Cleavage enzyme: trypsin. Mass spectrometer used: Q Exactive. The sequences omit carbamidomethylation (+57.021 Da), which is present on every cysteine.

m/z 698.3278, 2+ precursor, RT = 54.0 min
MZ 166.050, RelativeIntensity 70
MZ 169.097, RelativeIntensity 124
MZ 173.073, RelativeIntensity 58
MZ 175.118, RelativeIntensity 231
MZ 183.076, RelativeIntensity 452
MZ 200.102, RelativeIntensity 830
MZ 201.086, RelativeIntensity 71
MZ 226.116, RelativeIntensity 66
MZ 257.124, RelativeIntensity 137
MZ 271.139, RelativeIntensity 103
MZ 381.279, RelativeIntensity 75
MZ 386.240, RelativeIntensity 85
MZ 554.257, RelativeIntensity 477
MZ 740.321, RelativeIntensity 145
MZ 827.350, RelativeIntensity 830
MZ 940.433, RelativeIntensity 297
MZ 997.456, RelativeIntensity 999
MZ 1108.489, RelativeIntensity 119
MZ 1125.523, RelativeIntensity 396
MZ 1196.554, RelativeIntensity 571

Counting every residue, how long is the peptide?
It has 13 residues.

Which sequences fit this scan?
- AQAQGISADSYER (99%)

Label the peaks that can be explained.
y1 (175.118); b2-NH3 (183.076); b2 (200.102); int AQG (257.124); b3 (271.139); y4 (554.257); y6 (740.321); y7 (827.350); y8 (940.433); y9 (997.456); y10-NH3 (1108.489); y10 (1125.523); y11 (1196.554)

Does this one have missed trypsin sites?
Count: 0.

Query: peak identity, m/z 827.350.
m/z 827.350 is identified as y7, representing the last 7 residues (SADSYER), charge 1+.

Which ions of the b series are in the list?
b2 and b3.